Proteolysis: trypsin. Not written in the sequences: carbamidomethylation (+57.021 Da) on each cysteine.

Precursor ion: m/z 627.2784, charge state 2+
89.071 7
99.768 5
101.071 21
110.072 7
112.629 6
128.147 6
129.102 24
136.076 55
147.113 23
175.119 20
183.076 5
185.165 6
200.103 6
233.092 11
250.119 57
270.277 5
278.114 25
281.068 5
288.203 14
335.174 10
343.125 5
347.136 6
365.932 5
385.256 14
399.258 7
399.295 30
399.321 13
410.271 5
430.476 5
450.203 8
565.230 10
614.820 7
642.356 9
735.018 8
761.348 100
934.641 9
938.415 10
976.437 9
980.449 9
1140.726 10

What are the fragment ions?
y1 +K: 147.113
y3 +GM: 335.174
y4 +D: 450.203
y5 +D: 565.230
y7 +PV: 761.348
y9 +SQ: 976.437
b2 +NY: 278.114
y1-H2O: 129.102
b3-H2O: 347.136
a2: 250.119
Q immonium: 101.071
Y immonium: 136.076

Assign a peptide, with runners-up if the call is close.
NYSQPVDDGMK - 99%

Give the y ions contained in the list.
y1, y3, y4, y5, y7 and y9.